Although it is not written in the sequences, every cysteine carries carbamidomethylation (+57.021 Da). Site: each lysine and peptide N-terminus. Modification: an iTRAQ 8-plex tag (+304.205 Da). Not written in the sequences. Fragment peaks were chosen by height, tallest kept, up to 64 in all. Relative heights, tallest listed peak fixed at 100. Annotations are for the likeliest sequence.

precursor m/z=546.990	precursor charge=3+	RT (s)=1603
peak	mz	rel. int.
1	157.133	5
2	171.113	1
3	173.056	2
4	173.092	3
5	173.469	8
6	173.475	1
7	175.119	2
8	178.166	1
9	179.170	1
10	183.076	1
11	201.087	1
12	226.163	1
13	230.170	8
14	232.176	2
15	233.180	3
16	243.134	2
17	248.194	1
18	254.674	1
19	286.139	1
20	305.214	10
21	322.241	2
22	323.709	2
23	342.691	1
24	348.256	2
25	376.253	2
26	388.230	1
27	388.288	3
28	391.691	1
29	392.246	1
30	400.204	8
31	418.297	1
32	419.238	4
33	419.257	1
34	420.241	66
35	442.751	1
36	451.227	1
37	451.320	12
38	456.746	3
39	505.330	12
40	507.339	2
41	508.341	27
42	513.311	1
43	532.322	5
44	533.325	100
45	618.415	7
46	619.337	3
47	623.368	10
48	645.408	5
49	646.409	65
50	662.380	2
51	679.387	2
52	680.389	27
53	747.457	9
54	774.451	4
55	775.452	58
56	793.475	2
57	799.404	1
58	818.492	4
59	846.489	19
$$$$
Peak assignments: y1 +K 451.320, y1++ 226.163, y2 +G 508.341, y2++ 254.674, y3 +D 623.368, y4 +G 680.389, y5 +I 793.475, b1 +D 420.241, b2 +I 533.325, b3 +I 646.409, b4 +E 775.452, b5 +A 846.489, y4-H2O 662.380, a1 392.246, a2 505.330, a3 618.415, a4 747.457, a5 818.492, internal-IG 171.113, internal-GD 173.056, internal-EA-CO 173.092, internal-EA-H2O 183.076, internal-EA 201.087, internal-IE 243.134, internal-IGD 286.139, intact tag 305.214
ID: DIIEAIGDGK (99%)
PTMs: only the fixed ones
Chemical formula: C58[13C]14H123N17[15N]2O23
Matched intensity: 83%
Bond coverage: 9 of 9
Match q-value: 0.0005
Protein's organism: Saccharomyces cerevisiae
Precursor neutral mass: 1637.948 Da

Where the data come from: The sample was sourced from Saccharomyces cerevisiae. Protein digestion was performed with trypsin. Fragmentation type: HCD.